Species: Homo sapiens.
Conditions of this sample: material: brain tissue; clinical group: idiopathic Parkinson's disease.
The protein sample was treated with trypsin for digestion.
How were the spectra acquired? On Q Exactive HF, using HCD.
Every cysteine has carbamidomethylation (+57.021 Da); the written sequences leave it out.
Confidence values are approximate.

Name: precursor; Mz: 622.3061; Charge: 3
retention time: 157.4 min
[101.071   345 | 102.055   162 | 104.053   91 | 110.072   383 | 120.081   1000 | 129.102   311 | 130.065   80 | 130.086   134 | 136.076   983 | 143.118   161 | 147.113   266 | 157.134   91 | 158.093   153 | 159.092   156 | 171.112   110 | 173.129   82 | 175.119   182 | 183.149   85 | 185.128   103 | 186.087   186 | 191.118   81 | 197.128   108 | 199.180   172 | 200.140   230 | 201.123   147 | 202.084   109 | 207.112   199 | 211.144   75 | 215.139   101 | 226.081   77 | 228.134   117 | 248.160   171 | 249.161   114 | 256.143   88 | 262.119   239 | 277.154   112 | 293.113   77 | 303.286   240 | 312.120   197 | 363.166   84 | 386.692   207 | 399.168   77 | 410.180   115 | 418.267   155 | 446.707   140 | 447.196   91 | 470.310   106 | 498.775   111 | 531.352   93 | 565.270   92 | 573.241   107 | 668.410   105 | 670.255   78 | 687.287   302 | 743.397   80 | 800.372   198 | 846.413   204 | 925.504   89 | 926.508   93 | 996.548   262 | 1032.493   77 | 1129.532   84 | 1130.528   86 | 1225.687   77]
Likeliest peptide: SFQYPLPWSECPVVR
ID confidence: fairly high
Also possible: -
Mods: only the fixed ones | Elemental formula: C87H125N21O23S | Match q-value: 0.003 | Protein match: Sodium-dependent neutral amino acid transporter SLC6A17 (SLC6A17, Q9H1V8) | Species: Homo sapiens
What each peak is:
[101.071   345 = Imm-Q | 102.055   162 = Imm-E | 104.053   91 = unknown | 110.072   383 = unknown | 120.081   1000 = Imm-F | 129.102   311 = unknown | 130.065   80 = unknown | 130.086   134 = unknown | 136.076   983 = Imm-Y | 143.118   161 = unknown | 147.113   266 = unknown | 157.134   91 = unknown | 158.093   153 = y1-17 | 159.092   156 = Imm-W | 171.112   110 = unknown | 173.129   82 = unknown | 175.119   182 = y1 | 183.149   85 = unknown | 185.128   103 = unknown | 186.087   186 = unknown | 191.118   81 = unknown | 197.128   108 = unknown | 199.180   172 = unknown | 200.140   230 = unknown | 201.123   147 = unknown | 202.084   109 = unknown | 207.112   199 = a2 | 211.144   75 = unknown | 215.139   101 = unknown | 226.081   77 = unknown | 228.134   117 = unknown | 248.160   171 = unknown | 249.161   114 = unknown | 256.143   88 = unknown | 262.119   239 = unknown | 277.154   112 = unknown | 293.113   77 = unknown | 303.286   240 = unknown | 312.120   197 = unknown | 363.166   84 = b3 | 386.692   207 = unknown | 399.168   77 = unknown | 410.180   115 = unknown | 418.267   155 = unknown | 446.707   140 = unknown | 447.196   91 = unknown | 470.310   106 = y4 | 498.775   111 = unknown | 531.352   93 = unknown | 565.270   92 = y9^2 | 573.241   107 = unknown | 668.410   105 = unknown | 670.255   78 = unknown | 687.287   302 = unknown | 743.397   80 = unknown | 800.372   198 = unknown | 846.413   204 = y7 | 925.504   89 = unknown | 926.508   93 = unknown | 996.548   262 = unknown | 1032.493   77 = y8 | 1129.532   84 = unknown | 1130.528   86 = unknown | 1225.687   77 = unknown]
Looks chimeric with: SNAHYNLQNAFNLAEQHLGLTK, charge 4, m/z 621.57; its peaks: y1 147.11, b2 202.08, y2 248.16, b4 410.18, y4 418.27, y5 531.35, b5 573.24, y6 668.41, b6 687.29, b7 800.37, y8 925.50, y9 996.55